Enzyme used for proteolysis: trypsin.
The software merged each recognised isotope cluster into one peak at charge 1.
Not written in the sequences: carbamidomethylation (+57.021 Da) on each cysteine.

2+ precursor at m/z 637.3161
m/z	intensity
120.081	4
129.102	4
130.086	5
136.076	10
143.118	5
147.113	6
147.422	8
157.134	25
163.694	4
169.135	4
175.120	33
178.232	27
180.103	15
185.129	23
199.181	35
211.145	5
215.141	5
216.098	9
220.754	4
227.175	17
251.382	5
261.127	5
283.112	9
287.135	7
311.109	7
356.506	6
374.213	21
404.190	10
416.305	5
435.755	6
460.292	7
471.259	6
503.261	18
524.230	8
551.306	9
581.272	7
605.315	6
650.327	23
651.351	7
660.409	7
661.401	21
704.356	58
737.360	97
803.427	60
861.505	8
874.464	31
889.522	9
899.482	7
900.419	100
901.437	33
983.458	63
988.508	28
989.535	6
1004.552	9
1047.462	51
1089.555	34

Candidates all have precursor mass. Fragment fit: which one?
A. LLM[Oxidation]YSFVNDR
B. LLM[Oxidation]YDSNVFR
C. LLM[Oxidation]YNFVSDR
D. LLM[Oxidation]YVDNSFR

The peptide is LLM[Oxidation]YSFVNDR (A). How many b and y ions does each candidate match? 10 for A, 7 for B, 7 for C and 7 for D.

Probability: 0.99
Ion assignments:
120.081: immonium F
136.076: immonium Y
175.120: y1
199.181: a2
227.175: b2
261.127: internal LM[Oxidation]
283.112: internal M[Oxidation]Y-28
311.109: internal M[Oxidation]Y
374.213: b3
404.190: y3
503.261: y4
524.230: y8(2+)
605.315: parent-64(2+)
650.327: y5
737.360: y6
900.419: y7
983.458: y8-64
1047.462: y8